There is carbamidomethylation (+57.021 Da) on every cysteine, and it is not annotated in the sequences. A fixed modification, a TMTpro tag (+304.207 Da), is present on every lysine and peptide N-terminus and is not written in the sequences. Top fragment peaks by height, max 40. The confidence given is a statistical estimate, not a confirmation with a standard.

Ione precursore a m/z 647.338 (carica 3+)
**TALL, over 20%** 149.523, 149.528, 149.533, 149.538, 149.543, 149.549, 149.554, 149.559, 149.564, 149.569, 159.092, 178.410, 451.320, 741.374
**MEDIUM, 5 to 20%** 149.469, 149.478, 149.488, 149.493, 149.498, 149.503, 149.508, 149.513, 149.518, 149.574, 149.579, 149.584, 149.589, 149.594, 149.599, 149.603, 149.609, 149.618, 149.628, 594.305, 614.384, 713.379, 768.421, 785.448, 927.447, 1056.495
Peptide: SDSFWEVGNYK (0.99)
Elemental formula: C77[13C]14H132N16[15N]4O26; Bond coverage: 7 of 10; Species: Homo sapiens; Measured neutral mass: 1938.992 Da; Termini: one end was not made by the enzyme
Labelled peaks: 159.092 -> imm(W), 451.320 -> y1, 594.305 -> b3, 614.384 -> y2, 713.379 -> a4, 741.374 -> b4, 768.421 -> y4-NH3, 785.448 -> y4, 927.447 -> b5, 1056.495 -> b6

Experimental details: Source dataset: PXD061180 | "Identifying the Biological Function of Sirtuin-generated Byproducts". The sample was taken from Homo sapiens. Recorded for this sample: strain: HCT116; material: cell lysate; extract: soluble fraction after 48-58 °C heat gradient; multiplexed treatments: water control, O-acetyl-ADP-ribose, ADP-ribose, nicotinamide, NAD, AMP (1 mM each). The digestion used trypsin. Instrument = Orbitrap Fusion Lumos; fragmentation = HCD.